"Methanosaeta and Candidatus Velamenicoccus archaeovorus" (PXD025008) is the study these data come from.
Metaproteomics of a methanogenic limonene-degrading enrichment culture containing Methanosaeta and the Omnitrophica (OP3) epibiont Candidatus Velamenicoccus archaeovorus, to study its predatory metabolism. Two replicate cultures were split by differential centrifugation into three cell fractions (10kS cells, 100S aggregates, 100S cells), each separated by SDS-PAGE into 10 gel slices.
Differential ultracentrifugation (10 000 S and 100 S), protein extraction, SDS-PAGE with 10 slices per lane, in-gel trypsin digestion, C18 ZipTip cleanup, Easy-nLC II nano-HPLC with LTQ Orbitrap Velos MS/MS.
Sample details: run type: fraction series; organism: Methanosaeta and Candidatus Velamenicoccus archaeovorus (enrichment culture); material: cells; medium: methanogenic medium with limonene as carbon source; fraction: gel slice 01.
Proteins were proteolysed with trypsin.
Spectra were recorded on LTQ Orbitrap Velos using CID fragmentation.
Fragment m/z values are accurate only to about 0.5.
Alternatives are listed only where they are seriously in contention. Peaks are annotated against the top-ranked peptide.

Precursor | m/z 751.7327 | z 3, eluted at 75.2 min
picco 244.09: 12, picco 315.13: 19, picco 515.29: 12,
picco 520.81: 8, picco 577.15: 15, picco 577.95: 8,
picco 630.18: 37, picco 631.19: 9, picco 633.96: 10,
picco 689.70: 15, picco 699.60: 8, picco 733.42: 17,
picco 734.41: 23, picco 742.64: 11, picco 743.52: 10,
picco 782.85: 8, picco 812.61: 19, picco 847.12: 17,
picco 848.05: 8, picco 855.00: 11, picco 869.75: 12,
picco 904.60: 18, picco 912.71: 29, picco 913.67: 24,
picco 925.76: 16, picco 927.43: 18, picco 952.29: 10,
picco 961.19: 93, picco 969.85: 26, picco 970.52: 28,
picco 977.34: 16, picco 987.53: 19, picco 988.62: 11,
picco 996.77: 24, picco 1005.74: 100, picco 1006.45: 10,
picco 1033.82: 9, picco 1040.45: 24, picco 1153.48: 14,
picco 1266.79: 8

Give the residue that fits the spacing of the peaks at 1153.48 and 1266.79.
A residue mass of 113.08, that of leucine or isoleucine (L/I), matches the observed gap of 113.31.

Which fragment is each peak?
m/z 1005.74: b19^2
m/z 961.19: b18-H2O^2
m/z 630.18: b6 or y6
m/z 969.85: b18^2
m/z 1040.45: b10
m/z 987.53: y9
m/z 812.61: y15^2 or b15^2
m/z 315.13: y3
m/z 904.60: b17-H2O^2
m/z 927.43: b9
m/z 577.15: b11^2
m/z 1153.48: b11
m/z 515.29: y5
m/z 244.09: y2
m/z 869.75: b16^2
m/z 988.62: y9 M+1
m/z 633.96: b12^2
m/z 520.81: b10^2
m/z 1266.79: b12

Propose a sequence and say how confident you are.
TAEEQAPSIILIDEIDSIAPK [almost certain, 99%]

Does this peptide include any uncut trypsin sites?
The peptide contains none.